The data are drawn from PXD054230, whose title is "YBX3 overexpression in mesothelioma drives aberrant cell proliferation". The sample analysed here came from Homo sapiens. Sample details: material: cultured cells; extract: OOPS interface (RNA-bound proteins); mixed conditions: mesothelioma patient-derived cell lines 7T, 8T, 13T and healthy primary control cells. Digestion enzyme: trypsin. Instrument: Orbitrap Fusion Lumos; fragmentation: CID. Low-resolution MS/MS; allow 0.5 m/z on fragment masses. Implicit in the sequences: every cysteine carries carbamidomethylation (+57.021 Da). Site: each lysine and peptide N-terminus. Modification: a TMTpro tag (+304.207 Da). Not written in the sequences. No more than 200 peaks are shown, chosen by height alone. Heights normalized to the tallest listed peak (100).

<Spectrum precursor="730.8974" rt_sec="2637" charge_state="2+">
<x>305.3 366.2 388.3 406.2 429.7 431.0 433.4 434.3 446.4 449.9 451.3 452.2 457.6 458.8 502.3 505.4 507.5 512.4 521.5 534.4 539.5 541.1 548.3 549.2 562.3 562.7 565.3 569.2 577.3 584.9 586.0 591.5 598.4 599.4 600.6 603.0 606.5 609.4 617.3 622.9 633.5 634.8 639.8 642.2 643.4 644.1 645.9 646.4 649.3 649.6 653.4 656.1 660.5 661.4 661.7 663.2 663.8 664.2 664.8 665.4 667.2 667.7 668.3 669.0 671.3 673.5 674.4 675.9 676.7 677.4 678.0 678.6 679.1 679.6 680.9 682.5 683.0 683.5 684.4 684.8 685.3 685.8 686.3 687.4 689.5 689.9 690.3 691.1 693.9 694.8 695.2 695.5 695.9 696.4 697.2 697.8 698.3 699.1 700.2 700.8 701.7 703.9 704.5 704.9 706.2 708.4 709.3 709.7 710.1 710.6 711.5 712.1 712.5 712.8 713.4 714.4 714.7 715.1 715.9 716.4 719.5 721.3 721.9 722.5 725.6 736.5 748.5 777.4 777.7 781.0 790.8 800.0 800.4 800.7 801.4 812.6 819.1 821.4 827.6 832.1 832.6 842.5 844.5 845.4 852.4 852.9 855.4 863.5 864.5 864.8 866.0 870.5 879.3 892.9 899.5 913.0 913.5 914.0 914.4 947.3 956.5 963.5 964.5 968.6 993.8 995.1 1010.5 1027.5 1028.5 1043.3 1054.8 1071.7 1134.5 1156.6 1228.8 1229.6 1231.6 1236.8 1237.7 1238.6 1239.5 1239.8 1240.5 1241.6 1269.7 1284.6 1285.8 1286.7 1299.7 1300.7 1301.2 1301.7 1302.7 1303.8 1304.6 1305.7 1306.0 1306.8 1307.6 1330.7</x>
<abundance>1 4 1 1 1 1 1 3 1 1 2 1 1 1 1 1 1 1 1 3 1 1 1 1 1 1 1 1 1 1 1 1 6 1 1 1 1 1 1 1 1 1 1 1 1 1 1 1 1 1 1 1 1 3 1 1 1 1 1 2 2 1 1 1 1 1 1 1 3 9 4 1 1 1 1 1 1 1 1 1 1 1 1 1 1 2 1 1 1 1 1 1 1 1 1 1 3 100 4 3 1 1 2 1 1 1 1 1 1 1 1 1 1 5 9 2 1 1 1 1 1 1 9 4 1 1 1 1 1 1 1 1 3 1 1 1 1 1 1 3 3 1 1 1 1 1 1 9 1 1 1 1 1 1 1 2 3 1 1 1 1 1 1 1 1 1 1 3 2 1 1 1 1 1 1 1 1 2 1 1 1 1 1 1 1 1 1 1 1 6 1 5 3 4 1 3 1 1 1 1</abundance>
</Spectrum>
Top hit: EAGVSDM(+15.99)K
Confidence in the match: very high
Elemental formula: C49[13C]14H107N11[15N]4O21S; Theoretical neutral mass: 1459.7838 Da; Precursor mass error: -2.4 ppm; Explained intensity: 16%; Bonds covered: 5 of 7; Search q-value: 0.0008; Species: Homo sapiens; Precursor neutral mass: 1459.780 Da; Residues whose order the peaks leave open: A2-V4
Peak labels: 451.3 [y1 +K], 598.4 [y2 +M(+15.99)], 713.4 [y3 +D], 800.4 [y4 +S], 1027.5 [y7 +AGV], 661.4 [b4], 863.5 [b6 +SD], 534.4 [a3], 721.9 [parent-H2O(2+)], 452.2 [y1+i], 599.4 [y2+i], 714.4 [y3+i], 864.5 [b6+i], 1028.5 [y7+i]